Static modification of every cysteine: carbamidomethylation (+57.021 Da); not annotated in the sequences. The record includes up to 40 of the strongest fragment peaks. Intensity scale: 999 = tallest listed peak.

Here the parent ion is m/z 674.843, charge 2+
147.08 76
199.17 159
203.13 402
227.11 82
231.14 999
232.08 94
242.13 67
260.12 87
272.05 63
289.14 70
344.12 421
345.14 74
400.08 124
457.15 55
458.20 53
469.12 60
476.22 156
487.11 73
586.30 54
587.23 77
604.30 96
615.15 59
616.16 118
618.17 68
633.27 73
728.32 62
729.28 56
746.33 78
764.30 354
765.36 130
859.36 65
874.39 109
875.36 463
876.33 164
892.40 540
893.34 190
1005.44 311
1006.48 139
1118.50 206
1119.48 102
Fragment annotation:
- y1 +K, 147.08
- y2 +L, 260.12
- y4 +SE, 476.22
- y5 +Q, 604.30
- y6 +C, 764.30
- y7 +Q, 892.40
- y8 +I, 1005.44
- y9 +L, 1118.50
- b2 +TE, 231.14
- b3 +L, 344.12
- b4 +I, 457.15
- y2-H2O, 242.13
- y5-H2O, 586.30
- y5-NH3, 587.23
- y6-H2O, 746.33
- y7-H2O, 874.39
- y7-NH3, 875.36
- b6-NH3, 728.32
- a2, 203.13
- y6 iso1, 765.36
- y7-NH3 iso1, 876.33
- y7 iso1, 893.34
- y8 iso1, 1006.48
- y9 iso1, 1119.48
Best hit: TELIQCQSELK, almost certain, 99%
Calculated monoisotopic mass: 1347.6704 Da
Explained intensity: 81%
From protein: Chromosome segregation ATPase-like protein (Tery_1497, Q115P0)
Taxon: Trichodesmium erythraeum
Observed mass: 1347.671 Da
Order taken from the database: T1-E2, S8-E9

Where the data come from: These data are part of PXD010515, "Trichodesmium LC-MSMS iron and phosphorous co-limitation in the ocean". Derived from Trichodesmium erythraeum IMS101. Sample details: strain: IMS101. Digestion enzyme: trypsin. MS used: Orbitrap Fusion. Fragment tolerance: 0.5 m/z.